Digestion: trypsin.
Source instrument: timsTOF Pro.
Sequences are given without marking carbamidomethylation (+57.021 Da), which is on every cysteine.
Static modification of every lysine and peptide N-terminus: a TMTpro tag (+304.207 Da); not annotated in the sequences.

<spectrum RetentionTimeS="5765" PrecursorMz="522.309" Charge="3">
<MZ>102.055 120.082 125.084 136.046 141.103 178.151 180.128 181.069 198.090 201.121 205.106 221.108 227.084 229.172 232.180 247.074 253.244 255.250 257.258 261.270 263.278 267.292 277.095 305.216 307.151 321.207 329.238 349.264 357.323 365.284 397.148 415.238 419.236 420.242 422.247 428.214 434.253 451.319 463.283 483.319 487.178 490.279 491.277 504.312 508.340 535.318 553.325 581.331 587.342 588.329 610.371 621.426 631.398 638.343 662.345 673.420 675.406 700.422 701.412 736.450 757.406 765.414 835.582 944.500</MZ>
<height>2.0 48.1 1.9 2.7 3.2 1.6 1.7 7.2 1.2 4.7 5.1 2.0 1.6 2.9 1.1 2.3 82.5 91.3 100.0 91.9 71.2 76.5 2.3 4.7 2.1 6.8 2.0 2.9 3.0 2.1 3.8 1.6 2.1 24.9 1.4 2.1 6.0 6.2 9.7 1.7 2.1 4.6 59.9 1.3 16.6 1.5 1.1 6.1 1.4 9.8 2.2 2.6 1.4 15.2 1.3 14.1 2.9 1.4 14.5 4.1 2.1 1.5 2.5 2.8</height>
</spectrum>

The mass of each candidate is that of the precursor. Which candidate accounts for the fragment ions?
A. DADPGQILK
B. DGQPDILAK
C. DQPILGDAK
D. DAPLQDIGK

DAPLQDIGK, option D.

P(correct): 99%
Fragment annotation: 305.216 = tag ion | 420.242 = b1 | 451.319 = y1 | 463.283 = a2 | 491.277 = b2 | 508.340 = y2 | 588.329 = b3 | 621.426 = y3 | 673.420 = a4 | 701.412 = b4 | 736.450 = y4 | 944.500 = b6